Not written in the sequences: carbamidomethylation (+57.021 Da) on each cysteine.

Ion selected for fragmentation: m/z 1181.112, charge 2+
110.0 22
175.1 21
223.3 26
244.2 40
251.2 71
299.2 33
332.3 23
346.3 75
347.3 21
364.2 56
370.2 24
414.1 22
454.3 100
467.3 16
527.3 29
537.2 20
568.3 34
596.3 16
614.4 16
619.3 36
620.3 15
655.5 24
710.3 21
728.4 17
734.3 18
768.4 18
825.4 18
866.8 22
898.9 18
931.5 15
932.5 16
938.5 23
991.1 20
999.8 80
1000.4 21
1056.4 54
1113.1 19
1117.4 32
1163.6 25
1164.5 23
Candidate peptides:
#1 HLLPSVVHYQQQGHTVGYAAR | 90%
Modifications: none; Cleavages seen: 5 of 20; Measured neutral mass: 2360.209 Da; Order not shown by the fragments: H1-L2, P4-Q12, G13-V16, G17-A20
Fragment assignments:
175.1 → y1
223.3 → a2
251.2 → b2
299.2 → y3-H2O
346.3 → b3-H2O
364.2 → b3
537.2 → y5
619.3 → y6-NH3 or a6
728.4 → b7-H2O
931.5 → y9
999.8 → y18 2+
1056.4 → y19 2+

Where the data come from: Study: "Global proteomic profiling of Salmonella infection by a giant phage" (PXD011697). The biological material was derived from Salmonella phage SPN3US. Sample conditions: material: cells; medium: M9CA medium with glucose. Digestion protease: trypsin. Source instrument: Orbitrap Fusion Lumos. Low-resolution MS/MS; allow 0.5 m/z on fragment masses.